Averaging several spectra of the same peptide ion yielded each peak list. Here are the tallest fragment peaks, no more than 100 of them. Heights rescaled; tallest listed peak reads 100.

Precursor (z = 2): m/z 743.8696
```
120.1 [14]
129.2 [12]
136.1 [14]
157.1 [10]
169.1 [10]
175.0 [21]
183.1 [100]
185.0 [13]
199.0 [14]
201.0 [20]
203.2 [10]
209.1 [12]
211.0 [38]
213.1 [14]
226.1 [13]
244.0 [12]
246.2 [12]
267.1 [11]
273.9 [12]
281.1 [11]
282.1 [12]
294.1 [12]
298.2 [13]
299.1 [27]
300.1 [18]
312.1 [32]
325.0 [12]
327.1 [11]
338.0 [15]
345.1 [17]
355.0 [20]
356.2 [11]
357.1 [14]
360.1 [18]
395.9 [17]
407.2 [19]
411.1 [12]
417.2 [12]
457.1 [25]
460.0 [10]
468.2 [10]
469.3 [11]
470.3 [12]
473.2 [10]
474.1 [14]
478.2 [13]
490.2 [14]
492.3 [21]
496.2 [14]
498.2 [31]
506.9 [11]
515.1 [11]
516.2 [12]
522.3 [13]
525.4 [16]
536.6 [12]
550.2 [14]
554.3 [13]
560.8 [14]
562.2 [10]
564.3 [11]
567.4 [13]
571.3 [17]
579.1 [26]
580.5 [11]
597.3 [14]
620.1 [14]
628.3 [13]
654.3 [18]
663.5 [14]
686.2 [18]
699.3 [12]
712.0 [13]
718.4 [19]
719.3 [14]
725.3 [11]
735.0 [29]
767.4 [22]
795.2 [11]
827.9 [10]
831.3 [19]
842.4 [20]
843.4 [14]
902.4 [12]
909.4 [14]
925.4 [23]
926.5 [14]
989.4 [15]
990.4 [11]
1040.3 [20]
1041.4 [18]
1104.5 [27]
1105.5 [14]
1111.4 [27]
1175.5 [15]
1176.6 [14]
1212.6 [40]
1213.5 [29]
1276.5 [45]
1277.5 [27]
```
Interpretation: PITADSALM(ox)NPNAR
Estimated probability: 99%
PTMs: oxidation on M9; Chemical formula: C61H103N19O22S; Calculated mass: 1485.7246 Da; Bond coverage: 12 of 13
Peak annotations: {"y1": 175.0, "y2": 246.2, "y3": 360.1, "y4": 457.1, "y5": 571.3, "y6": 718.4, "y7": 831.3, "y8": 902.4, "y9": 989.4, "y10": 1104.5, "y11": 1175.5, "y12": 1276.5, "b2": 211.0, "b3": 312.1, "b5": 498.2, "y1-H2O": 157.1, "b3-H2O": 294.1, "a2": 183.1, "precursor-H2O^2": 735.0, "y9 isotope": 990.4, "y10 isotope": 1105.5, "y11 isotope": 1176.6, "y12 isotope": 1277.5}

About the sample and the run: Sample source (organism): Zea mays. Ion dissociation was performed by HCD. Fragments were measured at unit resolution, so match them within 0.5 m/z.